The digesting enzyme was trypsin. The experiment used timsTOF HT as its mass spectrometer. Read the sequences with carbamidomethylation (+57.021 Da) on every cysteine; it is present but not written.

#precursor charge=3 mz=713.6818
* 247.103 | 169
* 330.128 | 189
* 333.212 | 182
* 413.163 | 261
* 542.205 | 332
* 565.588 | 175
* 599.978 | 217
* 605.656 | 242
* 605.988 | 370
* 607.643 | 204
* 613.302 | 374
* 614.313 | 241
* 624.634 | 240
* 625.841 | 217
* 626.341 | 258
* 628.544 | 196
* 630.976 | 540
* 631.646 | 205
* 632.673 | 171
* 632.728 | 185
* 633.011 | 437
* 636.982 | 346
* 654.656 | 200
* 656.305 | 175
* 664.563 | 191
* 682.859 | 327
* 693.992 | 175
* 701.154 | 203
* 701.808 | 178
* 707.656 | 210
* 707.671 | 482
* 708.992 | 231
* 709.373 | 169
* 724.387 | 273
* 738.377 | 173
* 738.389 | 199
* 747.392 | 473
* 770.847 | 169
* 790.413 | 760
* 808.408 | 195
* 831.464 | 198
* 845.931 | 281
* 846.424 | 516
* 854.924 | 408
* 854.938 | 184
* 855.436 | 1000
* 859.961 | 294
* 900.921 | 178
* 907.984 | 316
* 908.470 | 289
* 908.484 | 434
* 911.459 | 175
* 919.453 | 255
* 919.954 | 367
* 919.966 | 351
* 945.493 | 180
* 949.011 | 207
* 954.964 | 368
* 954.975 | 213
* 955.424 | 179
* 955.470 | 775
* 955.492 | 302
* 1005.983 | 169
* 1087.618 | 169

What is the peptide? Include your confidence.
ETAEESQNYHLLYLDVSK
Chance of being right: 0.99

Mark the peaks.
y(13)++ = 790.413, y(14)-NH3++ = 846.424, p-H2O+++ = 707.671, y(14)++ = 854.924, y(15)+++ = 613.302, y(15)++ isotope = 919.954, y(16)+++ = 636.982, b(5)-H2O = 542.205, y(11)++ = 682.859, y(14)-H2O++ = 845.931, y(6) = 724.387, b(4)-H2O = 413.163, y(10)++ isotope = 626.341, y(15)++ = 919.453, y(10)++ = 625.841, y(16)++ = 954.975, int(AEE) = 330.128, y(3) = 333.212, y(12)-NH3++ = 738.377, y(9) = 1087.618